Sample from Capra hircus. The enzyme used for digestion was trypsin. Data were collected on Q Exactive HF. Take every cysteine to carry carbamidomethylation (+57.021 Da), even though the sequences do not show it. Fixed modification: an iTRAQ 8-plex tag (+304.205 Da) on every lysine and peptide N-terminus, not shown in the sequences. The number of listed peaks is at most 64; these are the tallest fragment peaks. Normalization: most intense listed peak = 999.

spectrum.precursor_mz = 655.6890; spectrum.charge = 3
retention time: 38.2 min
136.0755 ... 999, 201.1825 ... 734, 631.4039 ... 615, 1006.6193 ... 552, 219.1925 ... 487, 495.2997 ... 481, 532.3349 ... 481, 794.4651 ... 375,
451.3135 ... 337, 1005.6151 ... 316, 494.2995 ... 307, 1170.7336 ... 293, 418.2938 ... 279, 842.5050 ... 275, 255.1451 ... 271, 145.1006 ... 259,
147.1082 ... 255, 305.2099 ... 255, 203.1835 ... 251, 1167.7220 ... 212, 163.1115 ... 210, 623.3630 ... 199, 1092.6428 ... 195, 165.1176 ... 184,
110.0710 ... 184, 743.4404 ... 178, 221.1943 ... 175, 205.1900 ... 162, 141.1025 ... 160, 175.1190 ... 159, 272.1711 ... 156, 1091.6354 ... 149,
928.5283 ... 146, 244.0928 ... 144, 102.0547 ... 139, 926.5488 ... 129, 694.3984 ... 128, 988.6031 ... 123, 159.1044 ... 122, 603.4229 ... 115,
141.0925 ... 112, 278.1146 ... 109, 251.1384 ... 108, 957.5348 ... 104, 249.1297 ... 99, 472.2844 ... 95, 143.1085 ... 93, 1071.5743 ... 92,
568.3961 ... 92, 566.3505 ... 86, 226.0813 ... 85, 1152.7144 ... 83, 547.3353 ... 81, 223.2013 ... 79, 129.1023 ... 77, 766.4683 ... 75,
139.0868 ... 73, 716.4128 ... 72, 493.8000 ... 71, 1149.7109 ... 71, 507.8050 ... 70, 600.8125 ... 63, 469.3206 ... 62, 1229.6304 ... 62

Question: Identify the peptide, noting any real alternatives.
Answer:
  INVYYNEAAGN[+0.9840]K	0.98

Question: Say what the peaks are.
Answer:
* 102.0547 = imm E
* 136.0755 = imm Y
* 244.0928 = internal AGN[+0.9840]
* 305.2099 = tag ion
* 418.2938 = b1
* 451.3135 = y1
* 532.3349 = b2
* 623.3630 = y3
* 631.4039 = b3
* 694.3984 = y4
* 766.4683 = a4
* 794.4651 = b4
* 957.5348 = b5
* 1071.5743 = b6